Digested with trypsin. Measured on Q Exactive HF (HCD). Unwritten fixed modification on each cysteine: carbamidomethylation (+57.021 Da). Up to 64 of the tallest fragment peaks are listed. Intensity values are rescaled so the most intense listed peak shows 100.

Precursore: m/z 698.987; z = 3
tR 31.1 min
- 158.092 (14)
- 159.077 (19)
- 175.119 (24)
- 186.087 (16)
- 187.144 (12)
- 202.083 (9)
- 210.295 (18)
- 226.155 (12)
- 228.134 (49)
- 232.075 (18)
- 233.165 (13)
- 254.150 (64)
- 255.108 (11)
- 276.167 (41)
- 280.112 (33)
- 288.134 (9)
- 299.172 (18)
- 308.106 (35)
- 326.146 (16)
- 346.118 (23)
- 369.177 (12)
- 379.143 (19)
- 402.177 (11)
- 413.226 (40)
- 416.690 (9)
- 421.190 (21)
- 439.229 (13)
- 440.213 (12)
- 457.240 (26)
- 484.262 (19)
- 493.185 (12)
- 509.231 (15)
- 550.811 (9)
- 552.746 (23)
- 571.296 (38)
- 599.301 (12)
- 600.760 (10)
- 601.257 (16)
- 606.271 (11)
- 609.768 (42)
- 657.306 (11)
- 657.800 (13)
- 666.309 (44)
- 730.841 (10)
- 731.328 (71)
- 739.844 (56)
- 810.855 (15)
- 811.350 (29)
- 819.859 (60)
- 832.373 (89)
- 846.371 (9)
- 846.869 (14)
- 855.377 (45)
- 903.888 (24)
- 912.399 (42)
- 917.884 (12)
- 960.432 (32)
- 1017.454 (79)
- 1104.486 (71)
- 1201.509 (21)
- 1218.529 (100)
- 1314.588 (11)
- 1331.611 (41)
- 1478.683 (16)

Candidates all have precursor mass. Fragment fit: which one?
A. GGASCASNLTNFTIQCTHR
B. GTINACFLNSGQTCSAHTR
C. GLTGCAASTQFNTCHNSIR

GTINACFLNSGQTCSAHTR, candidate B.

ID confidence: confident
Identified fragments:
y1 175.119
y2 276.167
y3 413.226
y4 484.262
y5 571.296
y6 731.328
y7 832.373
y7++ 416.690
y8 960.432
y9 1017.454
y9++ 509.231
y10 1104.486
y10++ 552.746
y11 1218.529
y11++ 609.768
y12 1331.611
y12++ 666.309
y13 1478.683
y13++ 739.844
y14++ 819.859
y15++ 855.377
y16++ 912.399
b2 159.077
b5 457.240
y1-NH3 158.092
y11-NH3 1201.509
y11-H2O++ 600.760
y11-NH3++ 601.257
y12-NH3 1314.588
y12-H2O++ 657.306
y12-NH3++ 657.800
y13-H2O++ 730.841
y14-H2O++ 810.855
y14-NH3++ 811.350
y15-H2O++ 846.371
y15-NH3++ 846.869
y16-NH3++ 903.888
b3-H2O 254.150
b4-NH3 369.177
b5-H2O 439.229
b5-NH3 440.213
internal NA 186.087
internal NS 202.083
internal IN 228.134
internal AC 232.075
internal CF-CO 280.112
internal INA 299.172
internal CF 308.106
internal NAC 346.118
internal ACF 379.143
internal CFL 421.190
internal NACF 493.185